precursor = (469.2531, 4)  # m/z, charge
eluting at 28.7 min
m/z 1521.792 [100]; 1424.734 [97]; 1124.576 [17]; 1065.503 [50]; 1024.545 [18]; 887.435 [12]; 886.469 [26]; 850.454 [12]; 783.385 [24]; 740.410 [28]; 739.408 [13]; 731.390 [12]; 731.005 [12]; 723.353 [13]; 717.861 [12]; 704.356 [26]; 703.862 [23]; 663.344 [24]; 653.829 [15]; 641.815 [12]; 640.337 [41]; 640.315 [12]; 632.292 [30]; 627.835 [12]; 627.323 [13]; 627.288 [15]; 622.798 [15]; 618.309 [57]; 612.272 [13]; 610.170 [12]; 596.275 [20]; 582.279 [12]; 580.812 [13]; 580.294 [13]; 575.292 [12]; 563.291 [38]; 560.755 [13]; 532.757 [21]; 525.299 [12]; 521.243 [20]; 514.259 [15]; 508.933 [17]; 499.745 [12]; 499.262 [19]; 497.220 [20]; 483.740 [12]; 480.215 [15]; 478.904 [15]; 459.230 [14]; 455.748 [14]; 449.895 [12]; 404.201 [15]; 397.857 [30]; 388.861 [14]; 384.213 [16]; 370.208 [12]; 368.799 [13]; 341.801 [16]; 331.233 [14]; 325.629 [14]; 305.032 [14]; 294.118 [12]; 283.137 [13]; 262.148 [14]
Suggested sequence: AAPIPTAQTHFVN[+0.9840]GHALK
How sure: 85%
PTMs: deamidation on N13
Chemical formula: C85H132N24O24
Monoisotopic mass: 1872.9846 Da
Precursor mass error: -0.7 ppm
Share of listed intensity explained: 34%
Cleavages seen: 8 of 17
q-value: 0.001
Source protein: Peptide methionine sulfoxide reductase MsrA 1 (msrA1, Q9A9I6)
Species: Caulobacter vibrioides
Neutral mass: 1872.983 Da
Fragment matches: [(331.23, "y3"), (640.34, "y6"), (739.41, "y7"), (370.21, "y7^2"), (886.47, "y8"), (1124.58, "y10"), (1424.73, "y13"), (1521.79, "y14"), (703.86, "b14^2"), (618.31, "y11-NH3^2"), (653.83, "y12-NH3^2"), (704.36, "y13-NH3^2")]

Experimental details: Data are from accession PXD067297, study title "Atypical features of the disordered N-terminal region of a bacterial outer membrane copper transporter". Sample: Caulobacter vibrioides NA1000. Conditions of this sample: strain: NA1000; medium: PYE. Proteolysis was carried out with trypsin. Which instrument? timsTOF Pro.